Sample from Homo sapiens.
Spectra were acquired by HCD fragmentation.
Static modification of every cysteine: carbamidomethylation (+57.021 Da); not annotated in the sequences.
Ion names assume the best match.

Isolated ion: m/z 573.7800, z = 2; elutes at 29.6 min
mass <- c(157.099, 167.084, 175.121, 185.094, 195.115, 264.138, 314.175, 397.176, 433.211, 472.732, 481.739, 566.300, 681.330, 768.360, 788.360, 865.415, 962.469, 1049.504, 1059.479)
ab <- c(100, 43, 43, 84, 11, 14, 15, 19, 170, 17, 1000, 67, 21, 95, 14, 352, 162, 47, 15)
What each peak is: [(175.121, "y1"), (566.300, "y4"), (681.330, "y5"), (768.360, "y6"), (865.415, "y7"), (433.211, "y7++"), (962.469, "y8"), (481.739, "y8++"), (1049.504, "y9"), (185.094, "b2"), (472.732, "y8-H2O++"), (167.084, "b2-H2O"), (264.138, "b3-H2O"), (157.099, "a2"), (195.115, "PP internal"), (397.176, "PPSD internal")]
Matches: {"PSPPSDYVER": "high, 99%"}
Chemical formula: C50H75N13O18
Monoisotopic mass: 1145.5353 Da
Precursor error: +8.8 ppm
Matched intensity: 98%
Protein: Occludin (OCLN, Q16625)
Taxon: Homo sapiens
Precursor neutral mass: 1145.545 Da